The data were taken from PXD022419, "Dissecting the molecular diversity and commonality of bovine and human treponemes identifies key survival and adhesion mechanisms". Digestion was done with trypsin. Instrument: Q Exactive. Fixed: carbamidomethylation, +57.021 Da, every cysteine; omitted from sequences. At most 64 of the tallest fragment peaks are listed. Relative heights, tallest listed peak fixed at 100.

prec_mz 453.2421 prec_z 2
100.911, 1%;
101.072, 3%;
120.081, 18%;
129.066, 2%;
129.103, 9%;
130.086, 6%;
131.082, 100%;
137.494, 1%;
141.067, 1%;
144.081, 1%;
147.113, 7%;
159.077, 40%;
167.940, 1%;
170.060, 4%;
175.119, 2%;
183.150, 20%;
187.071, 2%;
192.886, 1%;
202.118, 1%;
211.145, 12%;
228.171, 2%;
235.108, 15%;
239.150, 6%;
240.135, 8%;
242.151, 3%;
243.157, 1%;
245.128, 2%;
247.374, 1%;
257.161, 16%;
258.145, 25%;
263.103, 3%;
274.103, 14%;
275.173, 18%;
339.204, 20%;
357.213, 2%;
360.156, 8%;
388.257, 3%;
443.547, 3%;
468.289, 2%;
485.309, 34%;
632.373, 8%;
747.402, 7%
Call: SADFPIQK [99%]
Chemical formula: C41H64N10O13
Monoisotopic mass: 904.4654 Da
Matched intensity: 91%
Cleavages seen: 6 of 7
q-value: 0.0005
Protein match: Ion-translocating oxidoreductase complex subunit C (rnfC, A0AA87NSQ2)
Position in protein: 346-353
Ions assigned:
y1: 147.113
y2: 275.173
y3: 388.257
y4: 485.309
y4 2+: 243.157
y5: 632.373
y6: 747.402
b2: 159.077
b3: 274.103
y1-H2O: 129.103
y1-NH3: 130.086
y2-H2O: 257.161
y2-NH3: 258.145
y4-NH3: 468.289
b2-H2O: 141.067
a2: 131.082
internal PI-CO: 183.150
internal AD: 187.071
internal PI: 211.145
internal DF-CO: 235.108
internal IQ: 242.151
internal FP: 245.128
internal DF: 263.103
internal PIQ: 339.204
internal DFP: 360.156
imm(Q): 101.072
imm(F): 120.081